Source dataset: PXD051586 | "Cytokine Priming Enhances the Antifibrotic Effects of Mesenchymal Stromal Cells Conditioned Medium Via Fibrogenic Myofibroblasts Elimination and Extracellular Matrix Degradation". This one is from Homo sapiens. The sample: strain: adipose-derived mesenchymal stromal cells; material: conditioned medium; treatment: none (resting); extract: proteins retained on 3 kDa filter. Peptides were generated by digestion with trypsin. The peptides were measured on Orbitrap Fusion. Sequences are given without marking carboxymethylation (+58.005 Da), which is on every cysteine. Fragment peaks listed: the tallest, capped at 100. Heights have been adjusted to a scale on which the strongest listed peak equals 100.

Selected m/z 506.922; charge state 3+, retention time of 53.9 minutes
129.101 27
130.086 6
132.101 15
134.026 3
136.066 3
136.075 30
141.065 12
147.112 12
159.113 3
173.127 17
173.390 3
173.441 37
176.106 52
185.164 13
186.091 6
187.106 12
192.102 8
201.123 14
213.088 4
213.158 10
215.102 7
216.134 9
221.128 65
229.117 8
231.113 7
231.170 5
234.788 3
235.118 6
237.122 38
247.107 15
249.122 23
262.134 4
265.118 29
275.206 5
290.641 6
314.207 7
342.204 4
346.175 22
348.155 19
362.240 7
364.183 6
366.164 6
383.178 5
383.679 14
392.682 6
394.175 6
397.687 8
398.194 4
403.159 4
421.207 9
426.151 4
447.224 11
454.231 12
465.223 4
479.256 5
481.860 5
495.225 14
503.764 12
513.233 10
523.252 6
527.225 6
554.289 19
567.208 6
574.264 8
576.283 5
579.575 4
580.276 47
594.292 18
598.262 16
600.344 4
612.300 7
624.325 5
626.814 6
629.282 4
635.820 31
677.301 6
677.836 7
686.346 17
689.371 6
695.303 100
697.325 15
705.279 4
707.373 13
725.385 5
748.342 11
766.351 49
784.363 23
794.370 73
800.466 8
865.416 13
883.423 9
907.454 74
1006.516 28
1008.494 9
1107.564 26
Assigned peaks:
- 147.112: y1 +K
- 275.206: y2 +K
- 362.240: y3 +S
- 523.252: y4 +C
- 262.134: y4^2
- 580.276: y5 +G
- 290.641: y5^2
- 695.303: y6 +D
- 348.155: y6^2
- 794.370: y7 +V
- 397.687: y7^2
- 907.454: y8 +L
- 454.231: y8^2
- 1006.516: y9 +V
- 503.764: y9^2
- 1107.564: y10 +T
- 554.289: y10^2
- 635.820: y11^2 +Y
- 686.346: y12^2 +T
- 249.122: b2 +FT
- 513.233: b4 +YT
- 612.300: b5 +V
- 725.385: b6 +L
- 129.101: y1-18
- 130.086: y1-17
- 626.814: y11-18^2
- 677.836: y12-17^2
- 231.113: b2-18
- 394.175: b3-18
- 495.225: b4-18
- 594.292: b5-18
- 707.373: b6-18
- 221.128: a2
- 173.127: TV-28 internal
- 185.164: VL-28 internal
- 187.106: VD-28 internal
- 201.123: TV internal
- 213.158: VL internal
- 215.102: VD internal
- 216.134: SK internal
- 237.122: TY-28 internal
- 247.107: TY-18 internal
- 265.118: TY internal
- 314.207: TVL internal
- 346.175: YTV-18 internal
- 364.183: YTV internal
- 366.164: TYT internal
- 136.075: immonium Y
Suggested sequence: FTYTVLVDGCSKK (prob. 0.99)
Chemical formula: C68H107N15O22S
Theoretical neutral mass: 1517.7436 Da
Bond coverage: 12 of 12
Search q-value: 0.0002
Organism: Homo sapiens
Measured neutral mass: 1517.744 Da
Order not fixed by the main ion series: none